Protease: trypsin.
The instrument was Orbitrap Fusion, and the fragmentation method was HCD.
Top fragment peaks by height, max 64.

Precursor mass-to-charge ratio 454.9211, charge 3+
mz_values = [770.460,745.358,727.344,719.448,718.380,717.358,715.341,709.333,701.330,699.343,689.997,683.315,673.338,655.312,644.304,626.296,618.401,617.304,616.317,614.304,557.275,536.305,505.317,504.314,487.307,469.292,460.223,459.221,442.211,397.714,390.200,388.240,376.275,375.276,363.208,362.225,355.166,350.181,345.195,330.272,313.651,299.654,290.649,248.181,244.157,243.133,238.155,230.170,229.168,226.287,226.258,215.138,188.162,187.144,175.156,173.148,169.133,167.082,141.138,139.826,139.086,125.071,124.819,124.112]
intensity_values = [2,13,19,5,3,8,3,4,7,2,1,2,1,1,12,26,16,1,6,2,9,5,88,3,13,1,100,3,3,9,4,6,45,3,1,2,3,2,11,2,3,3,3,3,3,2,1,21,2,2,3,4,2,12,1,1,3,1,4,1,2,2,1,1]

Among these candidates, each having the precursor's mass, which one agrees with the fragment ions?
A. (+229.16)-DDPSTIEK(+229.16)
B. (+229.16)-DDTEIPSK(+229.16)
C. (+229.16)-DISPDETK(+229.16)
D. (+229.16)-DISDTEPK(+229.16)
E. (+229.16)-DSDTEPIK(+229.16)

(+229.16)-DDPSTIEK(+229.16) (A). The number of matched b and y ions is 9 for A, 3 for B, 2 for C, 2 for D and 2 for E.

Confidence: confident, 99%
Fragment ions:
mz,ion
376.275,y1
505.317,y2
618.401,y3
719.448,y4
345.195,b1
460.223,b2
557.275,b3
644.304,b4
745.358,b5
487.307,y2-H2O
244.157,y2-H2O++
442.211,b2-H2O
626.296,b4-H2O
727.344,b5-H2O
717.358,a5
187.144,internal-TI-CO
215.138,internal-TI
243.133,internal-IE
230.170,cleaved tag